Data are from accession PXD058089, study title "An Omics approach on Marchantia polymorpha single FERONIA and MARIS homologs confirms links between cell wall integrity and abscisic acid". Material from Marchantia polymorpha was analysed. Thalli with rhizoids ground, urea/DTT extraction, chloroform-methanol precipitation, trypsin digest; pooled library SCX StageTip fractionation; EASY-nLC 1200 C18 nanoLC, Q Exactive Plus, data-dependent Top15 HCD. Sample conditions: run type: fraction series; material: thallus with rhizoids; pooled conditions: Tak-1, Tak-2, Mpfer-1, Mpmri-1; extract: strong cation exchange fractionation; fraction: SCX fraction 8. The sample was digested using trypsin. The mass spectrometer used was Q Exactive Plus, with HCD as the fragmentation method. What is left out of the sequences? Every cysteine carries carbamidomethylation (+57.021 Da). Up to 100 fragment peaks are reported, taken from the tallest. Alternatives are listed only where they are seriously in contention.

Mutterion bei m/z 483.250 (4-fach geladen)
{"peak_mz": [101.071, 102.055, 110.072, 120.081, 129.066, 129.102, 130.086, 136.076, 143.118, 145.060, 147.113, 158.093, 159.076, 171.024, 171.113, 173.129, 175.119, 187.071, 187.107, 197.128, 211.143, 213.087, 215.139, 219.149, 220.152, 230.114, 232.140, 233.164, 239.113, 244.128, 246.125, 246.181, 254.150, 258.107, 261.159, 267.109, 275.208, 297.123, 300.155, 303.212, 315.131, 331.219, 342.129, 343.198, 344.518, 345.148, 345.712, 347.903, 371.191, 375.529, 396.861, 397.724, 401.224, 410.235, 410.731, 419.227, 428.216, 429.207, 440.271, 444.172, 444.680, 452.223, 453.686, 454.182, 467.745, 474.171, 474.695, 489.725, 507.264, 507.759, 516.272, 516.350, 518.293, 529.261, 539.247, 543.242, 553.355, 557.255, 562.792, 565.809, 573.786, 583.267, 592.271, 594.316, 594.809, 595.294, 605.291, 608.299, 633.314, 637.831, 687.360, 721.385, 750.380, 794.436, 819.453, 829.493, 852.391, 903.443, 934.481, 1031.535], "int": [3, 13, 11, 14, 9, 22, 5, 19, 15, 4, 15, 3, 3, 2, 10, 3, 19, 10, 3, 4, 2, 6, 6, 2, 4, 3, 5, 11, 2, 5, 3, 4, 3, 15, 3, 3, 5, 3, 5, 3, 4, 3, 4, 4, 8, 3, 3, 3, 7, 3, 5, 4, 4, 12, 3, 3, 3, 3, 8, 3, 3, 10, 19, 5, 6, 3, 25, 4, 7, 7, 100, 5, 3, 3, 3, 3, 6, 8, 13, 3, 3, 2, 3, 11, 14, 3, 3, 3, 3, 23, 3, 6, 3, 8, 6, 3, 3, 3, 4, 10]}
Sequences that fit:
#1 AGEIGEVSGVPDEHLHRK	high, 99%
Mods: none
Elemental formula: C82H132N26O28
Monoisotopic mass: 1928.9704 Da
Matched intensity: 60%
Bonds covered: 16 of 17
Source protein: NADH dehydrogenase [ubiquinone] iron-sulfur protein 4, mitochondrial (AXG93_1865s1230, A0A176WIV5)
Species: Marchantia polymorpha
Precursor neutral mass: 1928.971 Da
Fragment ions:
101.071 a2
102.055 immonium E
110.072 immonium H
129.066 b2
129.102 y1-H2O
130.086 y1-NH3
143.118 internal-IG-CO
145.060 internal-SG
147.113 y1
159.076 internal-GE-CO
171.113 internal-IG
187.071 internal-GE
187.107 internal-VS
197.128 internal-VP
213.087 internal-PD
230.114 a3
239.113 internal-EH-CO
244.128 internal-VSG
254.150 internal-GVP
258.107 b3
267.109 internal-EH
300.155 internal-GEI
303.212 y2
342.129 internal-PDE
343.198 a4
344.518 y8^3
345.712 y5^2
371.191 b4
401.224 y6-H2O^2
410.235 y6^2
428.216 b5
440.271 y3
467.745 y7^2
507.264 y8-H2O^2
507.759 y8-NH3^2
516.272 y8^2
529.261 a6
539.247 b6-H2O
553.355 y4
557.255 b6
565.809 y9^2
592.271 internal-PDEHL
594.316 y10^2
595.294 b17^3
637.831 y11^2
687.360 y12^2
819.453 y6
934.481 y7
1031.535 y8